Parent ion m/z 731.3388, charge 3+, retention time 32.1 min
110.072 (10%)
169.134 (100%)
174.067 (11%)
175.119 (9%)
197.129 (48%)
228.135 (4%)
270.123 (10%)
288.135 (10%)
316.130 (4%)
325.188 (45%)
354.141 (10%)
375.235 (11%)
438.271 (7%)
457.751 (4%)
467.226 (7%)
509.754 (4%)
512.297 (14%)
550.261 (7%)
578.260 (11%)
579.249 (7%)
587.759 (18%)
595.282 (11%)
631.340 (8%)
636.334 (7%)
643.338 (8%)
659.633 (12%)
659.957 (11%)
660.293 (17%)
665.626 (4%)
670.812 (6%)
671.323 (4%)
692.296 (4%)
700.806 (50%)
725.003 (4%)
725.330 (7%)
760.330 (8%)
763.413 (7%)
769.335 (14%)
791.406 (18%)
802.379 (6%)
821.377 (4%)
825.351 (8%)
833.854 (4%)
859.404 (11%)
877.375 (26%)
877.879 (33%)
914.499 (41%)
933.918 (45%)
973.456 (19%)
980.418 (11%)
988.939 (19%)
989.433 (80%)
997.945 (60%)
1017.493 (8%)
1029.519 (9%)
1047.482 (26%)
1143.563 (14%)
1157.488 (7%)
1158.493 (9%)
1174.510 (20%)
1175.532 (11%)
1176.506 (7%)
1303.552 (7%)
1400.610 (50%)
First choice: PVQLSEHPEWNESM[+15.9949]HSLR (medium); alternatively PVQLSEHPEW[+15.9949]NESMHSLR (very low)
Same sequence; the site is what is uncertain.
Protein match: Soluble calcium-activated nucleotidase 1 (CANT1, Q8WVQ1)
Protein's organism: Homo sapiens
Ion assignments (first sequence): [(110.072, "H immonium"), (169.134, "a2"), (175.119, "y1"), (197.129, "b2"), (325.188, "b3"), (354.141, "internal SEH"), (375.235, "y3"), (438.271, "b4"), (467.226, "internal LSEH"), (512.297, "y4"), (636.334, "b6-H2O"), (725.330, "prec-H2O+++"), (763.413, "a7"), (791.406, "b7"), (825.351, "y13-H2O++"), (877.879, "y14++"), (989.433, "y8"), (1017.493, "b9"), (1158.493, "y9-NH3"), (1175.532, "y9")]

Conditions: The sample derives from Homo sapiens. Digestion: trypsin. The fragmentation method was HCD.